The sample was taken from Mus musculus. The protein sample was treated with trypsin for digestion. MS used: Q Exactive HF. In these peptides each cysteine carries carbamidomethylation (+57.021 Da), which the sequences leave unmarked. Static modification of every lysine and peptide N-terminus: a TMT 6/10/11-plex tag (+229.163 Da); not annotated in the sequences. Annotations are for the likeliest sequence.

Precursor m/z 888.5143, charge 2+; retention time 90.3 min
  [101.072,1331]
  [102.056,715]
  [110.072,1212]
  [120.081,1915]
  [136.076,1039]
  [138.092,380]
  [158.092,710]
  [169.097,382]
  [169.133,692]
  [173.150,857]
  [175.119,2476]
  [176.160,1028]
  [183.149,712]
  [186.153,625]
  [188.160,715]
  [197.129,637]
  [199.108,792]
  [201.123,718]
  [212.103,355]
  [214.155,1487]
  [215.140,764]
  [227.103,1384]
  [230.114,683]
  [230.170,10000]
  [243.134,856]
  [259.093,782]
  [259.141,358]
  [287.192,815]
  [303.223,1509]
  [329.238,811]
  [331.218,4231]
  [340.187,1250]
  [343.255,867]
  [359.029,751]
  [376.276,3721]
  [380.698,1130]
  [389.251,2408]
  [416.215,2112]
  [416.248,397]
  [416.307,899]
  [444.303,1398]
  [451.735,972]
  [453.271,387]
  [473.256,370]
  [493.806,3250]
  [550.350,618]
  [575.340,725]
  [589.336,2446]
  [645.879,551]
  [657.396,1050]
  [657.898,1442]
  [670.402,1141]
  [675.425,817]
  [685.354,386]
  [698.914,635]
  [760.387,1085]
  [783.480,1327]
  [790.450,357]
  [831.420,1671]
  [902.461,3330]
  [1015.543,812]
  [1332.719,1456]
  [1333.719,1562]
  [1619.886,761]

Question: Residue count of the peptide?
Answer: A total of 13 residues.

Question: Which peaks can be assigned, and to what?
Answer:
175.119,y1
389.251,y3
1332.719,y11
331.218,b1
444.303,b2
670.402,b4
783.480,b5
158.092,y1-NH3
259.141,y2-NH3
303.223,a1
416.307,a2
340.187,LPE internal
453.271,LPEL internal
101.072,imm Q
102.056,imm E
120.081,imm F
230.170,intact tag
1333.719,y11 13C

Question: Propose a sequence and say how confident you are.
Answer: TLPELITQFDLTR (0.99)

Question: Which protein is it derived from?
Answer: Nondiscriminating glutamyl-tRNA synthetase EARS2, mitochondrial (Ears2, Q9CXJ1), residues 326 to 338.

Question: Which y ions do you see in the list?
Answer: y1, y3 and y11.

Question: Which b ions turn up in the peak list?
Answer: b1, b2, b4 and b5.

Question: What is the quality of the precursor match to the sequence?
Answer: Calculation gives m/z 888.5089, hence an error of +6.1 ppm.